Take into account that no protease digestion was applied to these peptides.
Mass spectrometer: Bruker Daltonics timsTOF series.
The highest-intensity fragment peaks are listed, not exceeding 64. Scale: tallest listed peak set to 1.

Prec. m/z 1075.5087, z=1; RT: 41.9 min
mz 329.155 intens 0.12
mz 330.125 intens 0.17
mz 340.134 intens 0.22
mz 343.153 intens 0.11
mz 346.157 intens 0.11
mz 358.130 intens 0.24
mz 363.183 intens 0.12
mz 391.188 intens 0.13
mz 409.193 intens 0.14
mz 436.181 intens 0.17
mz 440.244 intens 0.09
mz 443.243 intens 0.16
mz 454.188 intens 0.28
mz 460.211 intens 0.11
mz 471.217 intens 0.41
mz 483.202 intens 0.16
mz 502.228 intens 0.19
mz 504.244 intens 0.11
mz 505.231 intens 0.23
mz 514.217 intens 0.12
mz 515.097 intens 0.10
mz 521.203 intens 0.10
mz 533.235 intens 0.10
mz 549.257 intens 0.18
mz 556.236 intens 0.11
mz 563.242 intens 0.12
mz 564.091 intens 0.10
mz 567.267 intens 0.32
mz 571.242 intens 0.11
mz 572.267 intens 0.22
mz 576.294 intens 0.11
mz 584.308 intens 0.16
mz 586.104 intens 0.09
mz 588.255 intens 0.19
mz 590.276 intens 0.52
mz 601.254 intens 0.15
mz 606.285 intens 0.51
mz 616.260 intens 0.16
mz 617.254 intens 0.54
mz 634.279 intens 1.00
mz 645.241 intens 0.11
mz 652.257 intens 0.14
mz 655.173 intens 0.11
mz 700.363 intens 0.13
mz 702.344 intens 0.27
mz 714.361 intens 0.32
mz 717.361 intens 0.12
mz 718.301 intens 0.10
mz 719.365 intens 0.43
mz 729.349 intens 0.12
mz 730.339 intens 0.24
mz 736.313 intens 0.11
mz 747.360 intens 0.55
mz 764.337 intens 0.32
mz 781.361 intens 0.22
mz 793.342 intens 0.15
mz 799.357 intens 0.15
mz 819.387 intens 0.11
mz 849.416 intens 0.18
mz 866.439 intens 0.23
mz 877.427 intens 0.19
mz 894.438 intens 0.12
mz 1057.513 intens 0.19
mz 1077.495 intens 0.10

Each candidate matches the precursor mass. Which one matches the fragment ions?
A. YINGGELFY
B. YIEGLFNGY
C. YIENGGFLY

YINGGELFY, listed as A.

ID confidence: very strong, 99%
Peak assignments: {"329.155": "y(2)", "799.357": "y(7)", "391.188": "b(3)", "505.231": "b(5)", "634.279": "b(6)", "747.360": "b(7)", "894.438": "b(8)", "781.361": "y(7)-H2O", "616.260": "b(6)-H2O", "617.254": "b(6)-NH3", "729.349": "b(7)-H2O", "730.339": "b(7)-NH3", "877.427": "b(8)-NH3", "606.285": "a(6)", "719.365": "a(7)", "866.439": "a(8)", "1057.513": "precursor-H2O", "358.130": "NGGE internal"}